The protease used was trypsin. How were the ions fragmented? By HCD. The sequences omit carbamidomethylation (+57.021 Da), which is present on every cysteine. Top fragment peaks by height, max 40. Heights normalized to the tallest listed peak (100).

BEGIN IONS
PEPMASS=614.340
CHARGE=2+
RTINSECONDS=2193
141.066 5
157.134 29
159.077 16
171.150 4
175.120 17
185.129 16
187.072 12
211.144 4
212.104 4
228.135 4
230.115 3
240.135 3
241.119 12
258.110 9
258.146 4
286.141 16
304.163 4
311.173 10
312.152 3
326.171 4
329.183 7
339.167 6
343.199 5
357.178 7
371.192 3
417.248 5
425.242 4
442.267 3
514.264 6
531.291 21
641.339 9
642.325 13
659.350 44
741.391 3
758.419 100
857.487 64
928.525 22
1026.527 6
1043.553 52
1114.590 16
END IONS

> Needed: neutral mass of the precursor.
First m/z − 1.00728, then × 2: 1226.665 Da.

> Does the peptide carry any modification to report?
Yes, it bears deamidation on N3.

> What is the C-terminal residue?
R = arginine.

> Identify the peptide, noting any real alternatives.
IAN[Deamidated]AVVQNLER - 99%

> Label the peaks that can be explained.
{"y1 +R": 175.120, "y2 +E": 304.163, "y3 +L": 417.248, "y4 +N": 531.291, "y5 +Q": 659.350, "y6 +V": 758.419, "y7 +V": 857.487, "y8 +A": 928.525, "y9 +N[Deamidated]": 1043.553, "y10 +A": 1114.590, "b2 +IA": 185.129, "b4 +N[Deamidated]A": 371.192, "y4-NH3": 514.264, "y5-H2O": 641.339, "y5-NH3": 642.325, "y6-NH3": 741.391, "y9-NH3": 1026.527, "a2": 157.134, "a4": 343.199, "internal AN[Deamidated]-CO": 159.077, "internal AN[Deamidated]": 187.072, "internal VQ": 228.135, "internal AN[Deamidated]A": 258.110, "internal N[Deamidated]AV": 286.141, "internal NLE-H2O": 339.167, "internal NLE": 357.178}

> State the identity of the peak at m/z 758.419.
It is y6 at m/z 758.419: the last 6 residues (VQNLER), charge 1+.

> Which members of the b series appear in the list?
b2 and b4.